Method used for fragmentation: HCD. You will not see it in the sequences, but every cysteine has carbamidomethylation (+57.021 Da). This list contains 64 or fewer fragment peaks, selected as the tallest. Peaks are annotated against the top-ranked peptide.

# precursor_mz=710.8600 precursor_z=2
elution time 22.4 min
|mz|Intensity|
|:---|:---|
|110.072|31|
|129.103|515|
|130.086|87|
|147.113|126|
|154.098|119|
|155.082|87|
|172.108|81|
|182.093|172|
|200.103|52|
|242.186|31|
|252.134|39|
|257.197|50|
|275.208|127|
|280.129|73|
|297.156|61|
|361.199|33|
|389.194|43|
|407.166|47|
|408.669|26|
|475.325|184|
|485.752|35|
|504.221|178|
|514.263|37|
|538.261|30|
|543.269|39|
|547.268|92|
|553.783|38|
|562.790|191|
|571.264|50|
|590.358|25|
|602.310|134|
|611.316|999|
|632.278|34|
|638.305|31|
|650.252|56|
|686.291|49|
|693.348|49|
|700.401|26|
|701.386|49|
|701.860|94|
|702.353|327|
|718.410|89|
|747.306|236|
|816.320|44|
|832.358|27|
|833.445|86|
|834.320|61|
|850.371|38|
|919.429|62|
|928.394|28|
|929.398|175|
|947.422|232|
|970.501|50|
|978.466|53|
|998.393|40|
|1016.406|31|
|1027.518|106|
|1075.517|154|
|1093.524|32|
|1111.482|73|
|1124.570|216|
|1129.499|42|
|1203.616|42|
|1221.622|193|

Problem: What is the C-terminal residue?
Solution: It is lysine (K).

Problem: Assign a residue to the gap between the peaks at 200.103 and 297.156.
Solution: The spacing of 97.053 matches proline (P), whose residue mass is 97.053.

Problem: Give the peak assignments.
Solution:
147.11,y1+ +K
275.21,y2+ +K
475.33,y4+ +SL
718.41,y6+ +QD
833.45,y7+ +D
970.50,y8+ +H
485.75,y8++
1027.52,y9+ +G
514.26,y9++
1124.57,y10+ +P
562.79,y10++
1221.62,y11+ +P
611.32,y11++
200.10,b2+ +QA
297.16,b3+ +P
129.10,y1-H2O+
130.09,y1-NH3+
257.20,y2-H2O+
700.40,y6-H2O+
701.39,y6-NH3+
553.78,y10-H2O++
1203.62,y11-H2O+
602.31,y11-H2O++
182.09,b2-H2O+
280.13,b3-NH3+
571.26,b6-NH3+
686.29,b7-NH3+
928.39,b9-H2O+
1016.41,b10-NH3+
1129.50,b11-NH3+
172.11,a2+
701.86,parent-H2O++
702.35,parent-NH3++
155.08,internal PG
242.19,internal LK
252.13,internal PPG
389.19,internal PPGH
407.17,internal PGHD
504.22,internal PPGHD
632.28,internal PPGHDQ
650.25,internal PGHDQD
110.07,imm. H

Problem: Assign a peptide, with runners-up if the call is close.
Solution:
1) QAPPGHDQDSLKK, firm, 99%

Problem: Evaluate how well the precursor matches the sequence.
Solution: Error in ppm: -3.7 (calculated m/z 710.8626).

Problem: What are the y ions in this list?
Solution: y1, y2, y4, y6, y7, y8, y9, y10 and y11.

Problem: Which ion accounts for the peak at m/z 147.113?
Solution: The signal at m/z 147.113 is annotated y1+: the last residue (K), charge 1+.

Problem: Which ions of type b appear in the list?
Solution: b2 and b3.